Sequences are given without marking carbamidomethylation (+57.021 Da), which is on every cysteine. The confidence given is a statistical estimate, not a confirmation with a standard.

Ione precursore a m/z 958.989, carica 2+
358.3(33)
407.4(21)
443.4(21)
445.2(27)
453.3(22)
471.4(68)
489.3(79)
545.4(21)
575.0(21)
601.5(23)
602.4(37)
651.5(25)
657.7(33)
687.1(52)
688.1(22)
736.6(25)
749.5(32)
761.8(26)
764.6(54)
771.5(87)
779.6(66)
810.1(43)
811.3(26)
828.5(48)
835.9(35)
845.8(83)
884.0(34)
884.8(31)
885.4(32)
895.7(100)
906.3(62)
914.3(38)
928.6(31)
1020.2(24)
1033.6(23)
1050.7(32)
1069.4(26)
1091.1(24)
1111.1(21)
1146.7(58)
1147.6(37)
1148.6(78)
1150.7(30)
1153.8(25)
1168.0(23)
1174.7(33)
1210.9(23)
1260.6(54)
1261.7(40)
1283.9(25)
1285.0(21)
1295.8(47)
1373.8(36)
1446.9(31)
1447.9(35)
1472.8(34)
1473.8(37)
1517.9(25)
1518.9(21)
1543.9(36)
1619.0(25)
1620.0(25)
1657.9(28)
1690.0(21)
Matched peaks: 445.2 y4+, 657.7 y6+ +LV, 1146.7 y10+, 1283.9 y11+ +D[Cation:Na], 1446.9 y12+ +Y, 1517.9 y13+ +A, 1619.0 y14+ +T, 810.1 y14++, 1690.0 y15+ +A, 845.8 y15++, 471.4 b5+, 771.5 b7+ +YD[Cation:Na], 885.4 b8+ +N, 1260.6 b11+ +FVE, 1373.8 b12+ +L, 1472.8 b13+ +V, 1543.9 b14+ +A, 1657.9 b15+ +N, 453.3 b5-H2O+, 443.4 a5+ or y8++, 1147.6 y10+ iso1, 1261.7 b11+ iso1, 1285.0 y11+ iso1, 1447.9 y12+ iso1, 1473.8 b13+ iso1, 1518.9 y13+ iso1, 1620.0 y14+ iso1
Sequences that fit:
#1 NLATAYDNFVELVANLK + a sodium ion in place of a proton (+21.982 Da) (site open) - probable
Protein match: Programmed cell death 6-interacting protein (PDCD6IP, Q8WUM4)
Location: 655-671
Protein's organism: Homo sapiens
Precursor neutral mass: 1915.963 Da

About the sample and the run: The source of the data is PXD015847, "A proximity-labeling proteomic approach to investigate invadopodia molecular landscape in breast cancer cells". The sample was taken from Homo sapiens. Experimental condition: strain: MDA-MB-231; material: cells; extract: avidin pulldown of biotinylated proteins. The peptides come from proteins digested with trypsin. Acquisition was done on LTQ Orbitrap Velos. MS2 resolution: low (0.5 m/z tolerance).